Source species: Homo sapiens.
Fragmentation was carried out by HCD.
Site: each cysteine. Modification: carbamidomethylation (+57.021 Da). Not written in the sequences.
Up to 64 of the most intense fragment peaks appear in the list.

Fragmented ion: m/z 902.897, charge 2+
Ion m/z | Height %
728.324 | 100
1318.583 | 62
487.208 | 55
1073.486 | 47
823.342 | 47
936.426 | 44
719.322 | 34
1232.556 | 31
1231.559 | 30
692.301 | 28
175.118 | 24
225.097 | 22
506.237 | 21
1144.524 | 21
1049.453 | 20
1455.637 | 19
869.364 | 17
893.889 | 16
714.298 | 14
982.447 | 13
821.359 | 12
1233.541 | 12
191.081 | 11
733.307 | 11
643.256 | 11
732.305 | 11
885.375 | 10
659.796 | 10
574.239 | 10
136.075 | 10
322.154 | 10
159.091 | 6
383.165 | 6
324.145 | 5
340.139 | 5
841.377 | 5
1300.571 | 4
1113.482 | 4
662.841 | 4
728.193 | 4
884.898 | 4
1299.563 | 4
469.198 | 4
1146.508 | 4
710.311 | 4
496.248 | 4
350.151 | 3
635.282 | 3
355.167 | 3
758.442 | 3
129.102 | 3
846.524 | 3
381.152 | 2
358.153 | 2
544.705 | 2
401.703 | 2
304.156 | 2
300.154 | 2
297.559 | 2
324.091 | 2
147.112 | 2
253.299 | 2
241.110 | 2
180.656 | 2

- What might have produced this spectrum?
  YWHSSAHIMGEAMER
Certainty: secure

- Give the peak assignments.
  136.075: imm(Y), 159.091: imm(W), 175.118: y1, 225.097: internal-HS, 304.156: y2, 322.154: a2, 324.145: internal-WH, 350.151: b2, 383.165: internal-HSSA, 469.198: b3-H2O, 487.208: b3, 506.237: y4, 574.239: b4, 635.282: y5, 643.256: b5-H2O, 659.796: y12²⁺, 692.301: y6, 714.298: b6-H2O, 719.322: y13-H2O²⁺, 728.324: y13²⁺, 732.305: b6, 821.359: y14²⁺, 823.342: y7, 841.377: a7, 869.364: b7, 893.889: parent-H2O²⁺, 936.426: y8, 982.447: b8, 1073.486: y9, 1113.482: b9, 1144.524: y10, 1231.559: y11, 1232.556: y11+i, 1299.563: b11, 1300.571: y12-H2O, 1318.583: y12, 1455.637: y13

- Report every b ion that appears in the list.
  b2, b3, b4, b6, b7, b8, b9 and b11.